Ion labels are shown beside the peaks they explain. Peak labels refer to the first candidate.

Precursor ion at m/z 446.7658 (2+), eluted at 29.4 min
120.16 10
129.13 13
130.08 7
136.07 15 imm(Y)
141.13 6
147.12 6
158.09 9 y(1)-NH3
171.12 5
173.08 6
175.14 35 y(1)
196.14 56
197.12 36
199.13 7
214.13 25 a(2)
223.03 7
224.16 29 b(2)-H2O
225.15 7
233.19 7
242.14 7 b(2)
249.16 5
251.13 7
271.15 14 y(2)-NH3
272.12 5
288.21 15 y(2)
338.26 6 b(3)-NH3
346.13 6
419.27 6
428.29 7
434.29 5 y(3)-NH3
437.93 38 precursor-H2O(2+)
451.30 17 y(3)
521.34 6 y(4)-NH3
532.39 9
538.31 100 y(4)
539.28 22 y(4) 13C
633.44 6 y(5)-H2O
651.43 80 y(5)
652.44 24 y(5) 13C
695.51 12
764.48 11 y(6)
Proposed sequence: QLISYLR, 0.99
Formula: C41H69N11O11
Calculated mass: 891.5178 Da
Precursor mass error: -0.8 ppm
Intensity explained: 67%
Backbone bonds with an ion: 6 of 6
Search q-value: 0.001
Source protein: Ribosome-binding ATPase YchF (ychF, P57288)
Measured neutral mass: 891.517 Da
Order taken from the database: none

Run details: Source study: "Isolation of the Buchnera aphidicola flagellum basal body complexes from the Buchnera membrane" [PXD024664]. Source organism: Buchnera aphidicola str. APS (Acyrthosiphon pisum). Conditions of this sample: strain: APS (symbiont of Acyrthosiphon pisum); material: Buchnera cells isolated from pea aphids; host: Acyrthosiphon pisum line LSR1, 4th instar. enzyme=trypsin. Which instrument? Orbitrap Fusion. Fragments were measured at unit resolution, so match them within 0.5 m/z.